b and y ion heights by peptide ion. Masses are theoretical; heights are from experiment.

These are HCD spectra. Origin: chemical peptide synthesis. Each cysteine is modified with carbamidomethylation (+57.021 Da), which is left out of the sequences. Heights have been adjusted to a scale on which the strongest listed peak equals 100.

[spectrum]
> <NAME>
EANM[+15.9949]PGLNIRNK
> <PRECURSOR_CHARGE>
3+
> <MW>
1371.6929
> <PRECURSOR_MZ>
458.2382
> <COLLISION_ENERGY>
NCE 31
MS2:
147.1128 [6] <y1>
201.0870 [3] <b2>
261.1557 [2] <y2>
265.6741 [1] <y4++>
315.1299 [2] <b3>
322.6956 [3] <y5++>
379.2376 [4] <y6++>
407.7483 [13] <y7++>
417.2568 [6] <y3>
456.2747 [100] <y8++>
462.1653 [1] <b4>
529.7924 [9] <y9++>
530.3409 [4] <y4>
586.8138 [4] <y10++>
622.3324 [2] <y11++>
644.3839 [14] <y5>
757.4679 [6] <y6>
814.4894 [14] <y7>
911.5421 [14] <y8>

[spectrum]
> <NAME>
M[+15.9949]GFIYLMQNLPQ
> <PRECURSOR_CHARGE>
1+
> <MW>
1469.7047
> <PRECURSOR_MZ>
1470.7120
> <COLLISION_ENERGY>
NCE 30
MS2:
205.0641 [29] <b2>
244.1292 [65] <y2>
352.1326 [100] <b3>
465.2166 [67] <b4>
628.2800 [66] <b5>
741.3640 [69] <b6>
872.4045 [44] <b7>
1000.4631 [26] <b8>
1227.5901 [33] <b10>

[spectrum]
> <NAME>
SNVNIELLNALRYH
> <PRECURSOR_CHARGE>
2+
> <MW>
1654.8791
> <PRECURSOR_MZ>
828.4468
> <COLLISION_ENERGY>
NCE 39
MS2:
156.0768 [21] <y1>
202.0822 [100] <b2>
301.1506 [22] <b3>
319.1401 [13] <y2>
415.1936 [12] <b4>
475.2412 [8] <y3>
500.2903 [2] <y8++>
528.2776 [5] <b5>
588.3253 [6] <y4>
657.3203 [1] <b6>
659.3624 [9] <y5>
770.4043 [1] <b7>
773.4053 [20] <y6>
886.4894 [20] <y7>
999.5734 [22] <y8>
1068.5684 [1] <b10>
1128.6160 [29] <y9>
1241.7001 [10] <y10>
1337.7535 [1] <b12>
1355.7430 [10] <y11>
1454.8114 [2] <y12>

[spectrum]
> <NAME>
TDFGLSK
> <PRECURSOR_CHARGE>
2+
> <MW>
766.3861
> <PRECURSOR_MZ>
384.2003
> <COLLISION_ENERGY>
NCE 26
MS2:
147.1128 [25] <y1>
217.0819 [44] <b2>
234.1448 [21] <y2>
276.1630 [7] <y5++>
347.2289 [5] <y3>
404.2504 [37] <y4>
551.3188 [100] <y5>
666.3457 [44] <y6>

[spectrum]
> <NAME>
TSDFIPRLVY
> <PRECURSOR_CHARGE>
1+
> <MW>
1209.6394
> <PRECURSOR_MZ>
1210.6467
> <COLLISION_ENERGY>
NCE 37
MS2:
182.0812 [1] <y1>
189.0870 [8] <b2>
281.1496 [2] <y2>
304.1139 [94] <b3>
451.1823 [36] <b4>
550.3348 [3] <y4>
564.2664 [6] <b5>
647.3875 [50] <y5>
760.4716 [8] <y6>
817.4203 [17] <b7>
907.5400 [100] <y7>
930.5043 [5] <b8>
1022.5670 [5] <y8>
1029.5728 [6] <b9>
1109.5990 [3] <y9>

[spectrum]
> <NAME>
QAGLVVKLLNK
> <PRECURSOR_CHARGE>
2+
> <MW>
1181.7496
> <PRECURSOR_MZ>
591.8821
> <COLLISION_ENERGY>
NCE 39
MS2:
147.1128 [54] <y1>
200.1030 [56] <b2>
257.1244 [40] <b3>
261.1557 [100] <y2>
370.2085 [13] <b4>
374.2398 [56] <y3>
463.8235 [4] <y8++>
487.3239 [74] <y4>
492.3342 [7] <y9++>
518.8293 [6] <b10++>
527.8528 [4] <y10++>
615.4188 [67] <y5>
714.4872 [72] <y6>
809.5244 [5] <b8>
813.5557 [46] <y7>
926.6397 [7] <y8>
983.6612 [30] <y9>
1036.6514 [3] <b10>
1054.6982 [7] <y10>

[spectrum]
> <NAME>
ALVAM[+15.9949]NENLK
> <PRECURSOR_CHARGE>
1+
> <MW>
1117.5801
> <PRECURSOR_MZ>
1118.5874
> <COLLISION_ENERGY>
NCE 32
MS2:
284.1969 [14] <b3>
355.2340 [17] <b4>
374.2398 [23] <y3>
502.2694 [16] <b5>
503.2824 [38] <y4>
616.3123 [11] <b6>
617.3253 [80] <y5>
745.3549 [36] <b7>
764.3607 [40] <y6>
835.3978 [74] <y7>
859.3978 [50] <b8>
934.4662 [25] <y8>
972.4819 [100] <b9>

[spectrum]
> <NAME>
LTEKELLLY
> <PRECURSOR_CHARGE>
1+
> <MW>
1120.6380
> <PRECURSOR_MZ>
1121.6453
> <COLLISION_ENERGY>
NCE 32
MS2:
215.1390 [10] <b2>
344.1816 [9] <b3>
472.2766 [23] <b4>
601.3192 [92] <b5>
714.4033 [100] <b6>
778.4709 [5] <y6>
827.4873 [67] <b7>
940.5714 [24] <b8>

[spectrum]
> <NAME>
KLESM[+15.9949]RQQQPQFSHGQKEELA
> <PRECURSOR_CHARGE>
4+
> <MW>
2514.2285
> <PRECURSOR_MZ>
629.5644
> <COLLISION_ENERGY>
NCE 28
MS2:
203.1390 [25] <y2>
242.1863 [8] <b2>
456.2327 [23] <y8++>
573.2829 [28] <y10++>
573.2902 [28] <b9++>
581.2861 [10] <b14+++>
600.2933 [80] <b15+++>
621.8166 [10] <b10++>
637.6537 [8] <y16+++>
642.9795 [17] <b16+++>
685.6778 [14] <b17+++>
685.8386 [33] <y12++>
685.8459 [33] <b11++>
686.6656 [8] <y17+++>
715.6763 [17] <y18+++>
728.6920 [19] <b18+++>
758.6904 [78] <y19+++>
771.7062 [67] <b19+++>
774.3992 [18] <y7>
796.3851 [100] <y20+++>
802.8961 [25] <b13++>
809.4009 [17] <b20+++>
911.4581 [14] <y8>

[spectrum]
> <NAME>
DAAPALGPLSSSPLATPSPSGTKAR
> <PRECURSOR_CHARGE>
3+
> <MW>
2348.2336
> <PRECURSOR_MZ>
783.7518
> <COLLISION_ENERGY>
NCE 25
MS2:
175.1190 [5] <y1>
187.0713 [32] <b2>
258.1085 [17] <b3>
355.1612 [7] <b4>
358.7061 [10] <y7++>
426.1983 [17] <b5>
450.7485 [29] <y9++>
501.2724 [5] <y10++>
539.2824 [21] <b6>
596.3038 [13] <b7>
641.8593 [7] <y13++>
685.3754 [6] <y14++>
716.4050 [12] <y7>
877.4758 [62] <y18++>
900.4897 [38] <y9>
905.9865 [100] <y19++>
962.5286 [27] <y20++>
998.0471 [14] <y21++>
1001.5374 [12] <y10>
1046.5735 [64] <y22++>
1282.7114 [8] <y13>